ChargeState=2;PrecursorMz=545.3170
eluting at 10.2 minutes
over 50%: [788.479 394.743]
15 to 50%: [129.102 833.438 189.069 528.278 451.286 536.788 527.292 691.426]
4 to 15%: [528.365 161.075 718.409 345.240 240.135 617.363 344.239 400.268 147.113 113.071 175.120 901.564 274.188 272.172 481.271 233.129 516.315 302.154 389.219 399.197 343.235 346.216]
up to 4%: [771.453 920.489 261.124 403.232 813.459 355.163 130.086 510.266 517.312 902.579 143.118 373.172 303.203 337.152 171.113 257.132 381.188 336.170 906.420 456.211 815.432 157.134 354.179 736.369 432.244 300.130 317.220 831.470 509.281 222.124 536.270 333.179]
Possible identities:
1. GMLPYKKPR: 0.99
Modifications: none
Molecular formula: C50H84N14O11S
Calculated monoisotopic mass: 1088.6165 Da
Matched intensity: 53%
Bonds covered: 7 of 8
Protein match: Large ribosomal subunit protein uL13 (rpl13, Q6LXM6)
Species: Methanococcus maripaludis
Measured neutral mass: 1088.619 Da
Stretches of unproven order: G1-M2
What each peak is: y1 175.120; y2 272.172; y3 400.268; y4 528.365; y5 691.426; y5(2+) 346.216; y6 788.479; y6(2+) 394.743; y7 901.564; y7(2+) 451.286; b2 189.069; b3 302.154; y6-NH3 771.453; a2 161.075; int PY-CO 233.129; int PY 261.124; int PYK 389.219; int PYKK 517.312

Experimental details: Species in the dataset: Nitratidesulfovibrio vulgaris str. Hildenborough and Methanococcus maripaludis S2. Conditions of this sample: treatment: monoculture; material: whole cells; medium: CCMA medium, anaerobic, 37 °C; time: stationary phase. Enzymatic digestion was performed using trypsin. The instrument was Orbitrap Exploris 480, and the fragmentation method was HCD.